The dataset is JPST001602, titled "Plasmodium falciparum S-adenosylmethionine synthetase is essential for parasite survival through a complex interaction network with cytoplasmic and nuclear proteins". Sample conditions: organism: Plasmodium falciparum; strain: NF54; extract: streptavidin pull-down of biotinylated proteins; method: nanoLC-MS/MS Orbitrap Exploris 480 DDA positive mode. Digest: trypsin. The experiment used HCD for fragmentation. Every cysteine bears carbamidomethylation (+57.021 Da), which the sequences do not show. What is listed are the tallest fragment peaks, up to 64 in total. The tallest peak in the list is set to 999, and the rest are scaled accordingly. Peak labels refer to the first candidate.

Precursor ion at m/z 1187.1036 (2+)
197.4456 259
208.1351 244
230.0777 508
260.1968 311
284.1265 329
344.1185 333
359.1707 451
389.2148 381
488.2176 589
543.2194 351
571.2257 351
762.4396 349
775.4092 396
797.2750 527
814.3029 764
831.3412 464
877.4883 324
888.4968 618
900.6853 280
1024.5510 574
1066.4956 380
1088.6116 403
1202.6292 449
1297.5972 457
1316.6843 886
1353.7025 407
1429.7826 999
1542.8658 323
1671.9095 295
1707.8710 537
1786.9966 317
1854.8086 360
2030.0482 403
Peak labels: y2 260.1968 | y6 775.4092 | y7 888.4968 | y9 1088.6116 | y11 1316.6843 | y12 1429.7826 | y13 1542.8658 | y14 1671.9095 | y17 2030.0482 | b2 230.0777 | b3 344.1185 | b7-NH3 814.3029 | internal-NPF 359.1707 | internal-PFNE 488.2176
ID: NDNPFNEILNNSILNNTWIK [0.99]
Formula: C105H161N29O34
Calculated monoisotopic mass: 2372.1761 Da
Intensity explained: 50%
Backbone bonds with an ion: 10 of 19
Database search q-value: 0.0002
Measured neutral mass: 2372.193 Da
Order not fixed by the main ion series: N1-D2, P4-N6, S12-I13, N15-W18, I19-K20
Looks chimeric with: KLYDEYGEEGLENGEQPADATDLFDFILNAGK/3 at m/z 1187.90, with y4 389.2148 | y9 1024.5510 | b11 1297.5972 | y12 1353.7025 | y16 1707.8710 | b16 1854.8086